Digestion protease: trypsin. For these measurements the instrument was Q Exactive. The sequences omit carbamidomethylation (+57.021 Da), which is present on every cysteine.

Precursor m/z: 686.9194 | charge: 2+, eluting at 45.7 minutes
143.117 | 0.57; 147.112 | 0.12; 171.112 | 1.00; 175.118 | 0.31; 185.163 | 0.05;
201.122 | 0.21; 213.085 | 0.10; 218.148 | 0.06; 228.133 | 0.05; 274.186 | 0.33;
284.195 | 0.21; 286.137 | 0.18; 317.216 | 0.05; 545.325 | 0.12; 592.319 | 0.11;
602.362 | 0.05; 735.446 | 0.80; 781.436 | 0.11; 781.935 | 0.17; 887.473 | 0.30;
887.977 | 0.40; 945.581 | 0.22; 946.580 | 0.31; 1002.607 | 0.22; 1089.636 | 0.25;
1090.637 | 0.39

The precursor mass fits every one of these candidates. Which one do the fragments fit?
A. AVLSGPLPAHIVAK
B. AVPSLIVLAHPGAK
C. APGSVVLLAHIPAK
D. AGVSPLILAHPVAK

The peptide is AVLSGPLPAHIVAK (A). Matched fragment ions of the b and y series: 9 for A, 3 for B, 2 for C and 5 for D.

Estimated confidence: 99%
Peak labels: 143.117 (a2) | 147.112 (y1) | 171.112 (b2) | 201.122 (y2-NH3) | 218.148 (y2) | 284.195 (b3) | 317.216 (y3) | 545.325 (y11++) | 945.581 (y9) | 1002.607 (y10) | 1089.636 (y11)